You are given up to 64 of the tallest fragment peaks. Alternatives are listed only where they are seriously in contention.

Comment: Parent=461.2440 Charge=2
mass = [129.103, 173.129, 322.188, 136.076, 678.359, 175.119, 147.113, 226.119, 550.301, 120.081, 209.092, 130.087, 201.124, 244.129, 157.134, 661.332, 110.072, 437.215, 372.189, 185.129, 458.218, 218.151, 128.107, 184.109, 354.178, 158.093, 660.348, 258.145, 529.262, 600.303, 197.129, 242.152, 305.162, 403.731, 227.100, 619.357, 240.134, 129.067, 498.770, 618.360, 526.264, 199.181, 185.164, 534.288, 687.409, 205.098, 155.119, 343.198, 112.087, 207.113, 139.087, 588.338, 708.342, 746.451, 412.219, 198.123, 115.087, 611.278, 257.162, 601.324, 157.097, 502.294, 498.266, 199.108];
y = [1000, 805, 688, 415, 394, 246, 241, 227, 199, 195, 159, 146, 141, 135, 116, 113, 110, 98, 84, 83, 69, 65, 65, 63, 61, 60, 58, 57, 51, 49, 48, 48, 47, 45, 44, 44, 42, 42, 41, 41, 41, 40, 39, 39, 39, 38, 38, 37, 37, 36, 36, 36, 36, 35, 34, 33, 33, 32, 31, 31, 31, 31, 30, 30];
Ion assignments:
y(1) +R	175.119
y(2) +F	322.188
y(3) +D	437.215
y(4) +I	550.301
y(5) +Q	678.359
y(6)²⁺ +K	403.731
b(2) +DK	244.129
b(3) +Q	372.189
b(5) +ID	600.303
y(1)-NH3	158.093
y(2)-NH3	305.162
y(5)-H2O	660.348
y(5)-NH3	661.332
b(2)-H2O	226.119
b(2)-NH3	227.100
b(3)-H2O	354.178
R-NH3 immonium	112.087
F immonium	120.081
Candidate sequences: {"DKQIDFR": "99%"}
Modifications: none
Molecular formula: C40H64N12O13
Calculated mass: 920.4716 Da
From protein: Desmoplakin (DSP, P15924)
Protein positions: 871-877
Neutral mass: 920.473 Da
Order taken from the database: none

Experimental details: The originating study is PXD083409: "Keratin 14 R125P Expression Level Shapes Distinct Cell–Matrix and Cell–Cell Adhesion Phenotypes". This one is from Homo sapiens. The study asks how the expression level of the dominant keratin 14 R125P mutation, which causes epidermolysis bullosa simplex, reshapes the adhesome and matrisome. Integrin adhesion complexes were isolated from isogenic human keratinocyte lines expressing defined ratios of wild-type and mutant K14 and quantified by label-free spectral-count proteomics. The sample: material: integrin adhesion complexes from keratinocytes; time: 72 h culture; extract: DTBP-crosslinked integrin adhesion complex isolation, in-gel trypsin digestion. Proteins were proteolysed with trypsin. The data come from Q Exactive HF.